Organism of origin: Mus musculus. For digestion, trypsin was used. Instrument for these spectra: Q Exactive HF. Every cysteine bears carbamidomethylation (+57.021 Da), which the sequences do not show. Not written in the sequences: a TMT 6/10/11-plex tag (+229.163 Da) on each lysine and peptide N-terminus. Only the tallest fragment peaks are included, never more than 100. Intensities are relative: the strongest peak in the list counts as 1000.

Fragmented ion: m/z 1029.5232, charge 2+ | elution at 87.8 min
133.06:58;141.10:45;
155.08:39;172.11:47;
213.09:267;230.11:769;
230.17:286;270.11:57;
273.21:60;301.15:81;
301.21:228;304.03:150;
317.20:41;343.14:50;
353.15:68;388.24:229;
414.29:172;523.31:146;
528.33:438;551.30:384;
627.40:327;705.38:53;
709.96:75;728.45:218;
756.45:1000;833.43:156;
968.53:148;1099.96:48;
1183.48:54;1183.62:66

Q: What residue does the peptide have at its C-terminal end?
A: N, asparagine.

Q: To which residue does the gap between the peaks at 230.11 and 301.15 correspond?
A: The separation is 71.04, consistent with alanine (A) at residue mass 71.04.

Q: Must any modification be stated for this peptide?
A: Negative.

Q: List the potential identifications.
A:
  ALNVEPDGTGLTCSLAPN (firm, 99%)

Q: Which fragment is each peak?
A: 756.45 is b5, 230.11 is y2, 528.33 is b3, 627.40 is b4, 230.17 is cleaved tag, 213.09 is y2-NH3, 301.21 is b1, 728.45 is a5, 414.29 is b2, 968.53 is b7, 301.15 is y3, 1183.62 is b10, 273.21 is a1, 133.06 is y1, 270.11 is internal PDG